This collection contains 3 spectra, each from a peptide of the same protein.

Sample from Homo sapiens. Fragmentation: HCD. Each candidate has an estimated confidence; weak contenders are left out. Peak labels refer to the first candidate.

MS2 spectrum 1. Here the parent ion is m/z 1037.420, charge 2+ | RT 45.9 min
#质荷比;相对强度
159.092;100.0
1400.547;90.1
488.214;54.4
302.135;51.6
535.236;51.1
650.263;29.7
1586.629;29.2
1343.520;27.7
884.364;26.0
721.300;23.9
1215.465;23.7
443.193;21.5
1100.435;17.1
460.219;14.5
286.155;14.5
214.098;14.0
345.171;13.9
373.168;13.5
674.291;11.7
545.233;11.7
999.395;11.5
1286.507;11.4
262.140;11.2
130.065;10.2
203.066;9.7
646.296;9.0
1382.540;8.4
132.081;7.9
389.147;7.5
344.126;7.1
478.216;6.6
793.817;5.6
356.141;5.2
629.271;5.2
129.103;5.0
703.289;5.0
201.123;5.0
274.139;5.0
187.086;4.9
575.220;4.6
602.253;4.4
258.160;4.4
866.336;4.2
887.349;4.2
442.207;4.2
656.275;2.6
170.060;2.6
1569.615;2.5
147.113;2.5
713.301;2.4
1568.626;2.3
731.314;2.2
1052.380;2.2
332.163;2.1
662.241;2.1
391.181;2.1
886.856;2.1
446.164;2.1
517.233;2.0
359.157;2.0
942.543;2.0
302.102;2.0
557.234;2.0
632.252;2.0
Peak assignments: 147.113 is y(1); 262.140 is y(2); 391.181 is y(3); 478.216 is y(4); 535.236 is y(5); 650.263 is y(6); 721.300 is y(7); 884.364 is y(8); 999.395 is y(9); 1100.435 is y(10); 1215.465 is y(11); 1286.507 is y(12); 1343.520 is y(13); 1400.547 is y(14); 1586.629 is y(15); 793.817 is y(15)++; 886.856 is y(16)++; 203.066 is b(2); 302.135 is b(3); 488.214 is b(4); 674.291 is b(5); 731.314 is b(6); 129.103 is y(1)-H2O; 373.168 is y(3)-H2O; 632.252 is y(6)-H2O; 703.289 is y(7)-H2O; 1382.540 is y(14)-H2O; 1568.626 is y(15)-H2O; 713.301 is b(6)-H2O; 274.139 is a(3); 460.219 is a(4); 646.296 is a(5); 258.160 is int(VW-CO); 286.155 is int(VW); 159.092 is Imm-W
Candidate sequences:
  SDVWWGGADTDYADGSEDK	99%

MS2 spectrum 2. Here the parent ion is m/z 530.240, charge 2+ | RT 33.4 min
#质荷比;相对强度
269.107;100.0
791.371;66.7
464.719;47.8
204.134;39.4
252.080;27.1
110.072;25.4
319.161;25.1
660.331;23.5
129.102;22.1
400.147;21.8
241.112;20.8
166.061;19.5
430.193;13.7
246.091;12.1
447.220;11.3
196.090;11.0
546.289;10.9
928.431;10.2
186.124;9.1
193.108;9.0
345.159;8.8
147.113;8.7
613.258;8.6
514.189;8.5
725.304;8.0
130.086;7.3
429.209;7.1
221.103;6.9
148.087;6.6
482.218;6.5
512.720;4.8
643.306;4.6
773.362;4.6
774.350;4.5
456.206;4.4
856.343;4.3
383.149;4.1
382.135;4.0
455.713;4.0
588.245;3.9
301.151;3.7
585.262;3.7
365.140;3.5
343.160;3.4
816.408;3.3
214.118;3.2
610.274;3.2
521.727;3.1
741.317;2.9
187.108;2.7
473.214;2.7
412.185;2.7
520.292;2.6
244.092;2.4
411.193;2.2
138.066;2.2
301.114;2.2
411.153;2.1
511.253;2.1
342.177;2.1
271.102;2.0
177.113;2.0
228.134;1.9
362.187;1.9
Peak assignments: 147.113 is y(1); 204.134 is y(2); 319.161 is y(3); 447.220 is y(4); 546.289 is y(5); 660.331 is y(6); 791.371 is y(7); 928.431 is y(8); 464.719 is y(8)++; 269.107 is b(2); 400.147 is b(3); 514.189 is b(4); 613.258 is b(5); 741.317 is b(6); 856.343 is b(7); 129.102 is y(1)-H2O; 130.086 is y(1)-NH3; 186.124 is y(2)-H2O; 187.108 is y(2)-NH3; 301.151 is y(3)-H2O; 429.209 is y(4)-H2O; 430.193 is y(4)-NH3; 643.306 is y(6)-NH3; 774.350 is y(7)-NH3; 456.206 is y(8)-NH3++; 382.135 is b(3)-H2O; 241.112 is a(2); 585.262 is a(5); 521.727 is prec-NH3++; 214.118 is int(NV); 228.134 is int(VQ); 244.092 is int(QN(deam)); 246.091 is int(MN); 301.114 is int(QN(deam)G); 342.177 is int(NVQ); 343.160 is int(VQN(deam)); 345.159 is int(MNV); 383.149 is int(HMN); 473.214 is int(MNVQ); 482.218 is int(HMNV); 110.072 is Imm-H
Candidate sequences:
  MHMNVQN(deam)GK	99%

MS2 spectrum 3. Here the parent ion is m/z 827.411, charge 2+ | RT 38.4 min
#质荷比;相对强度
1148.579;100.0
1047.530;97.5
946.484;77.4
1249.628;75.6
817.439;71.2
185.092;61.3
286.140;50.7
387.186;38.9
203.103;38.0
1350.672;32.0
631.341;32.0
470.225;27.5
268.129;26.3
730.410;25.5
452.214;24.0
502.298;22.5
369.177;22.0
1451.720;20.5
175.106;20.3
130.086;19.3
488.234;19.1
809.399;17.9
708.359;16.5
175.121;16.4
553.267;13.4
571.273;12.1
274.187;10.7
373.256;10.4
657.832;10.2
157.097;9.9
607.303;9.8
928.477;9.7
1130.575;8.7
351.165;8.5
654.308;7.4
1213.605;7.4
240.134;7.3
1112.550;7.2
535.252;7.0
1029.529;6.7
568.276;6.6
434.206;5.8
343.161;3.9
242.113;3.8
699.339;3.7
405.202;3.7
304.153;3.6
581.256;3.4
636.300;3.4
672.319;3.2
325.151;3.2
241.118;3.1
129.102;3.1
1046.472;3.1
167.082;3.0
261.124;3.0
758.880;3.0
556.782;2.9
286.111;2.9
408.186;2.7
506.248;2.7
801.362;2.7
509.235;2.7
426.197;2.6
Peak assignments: 175.121 is y(1); 274.187 is y(2); 373.256 is y(3); 502.298 is y(4); 631.341 is y(5); 730.410 is y(6); 817.439 is y(7); 946.484 is y(8); 1047.530 is y(9); 1148.579 is y(10); 1249.628 is y(11); 1350.672 is y(12); 1451.720 is y(13); 203.103 is b(2); 304.153 is b(3); 405.202 is b(4); 506.248 is b(5); 928.477 is y(8)-H2O; 1029.529 is y(9)-H2O; 1130.575 is y(10)-H2O; 185.092 is b(2)-H2O; 286.140 is b(3)-H2O; 387.186 is b(4)-H2O; 488.234 is b(5)-H2O; 175.106 is a(2)
Candidate sequences:
  TTTTTTTESVEEVVR	99%

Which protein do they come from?
Amyloid-beta precursor protein (APP, P05067).

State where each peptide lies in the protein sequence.
MHMNVQNGK (43-51), SDVWWGGADTDYADGSEDK (206-224), TTTTTTTESVEEVVR (274-288).

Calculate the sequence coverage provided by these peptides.
6%, that is 43 of 770 residues.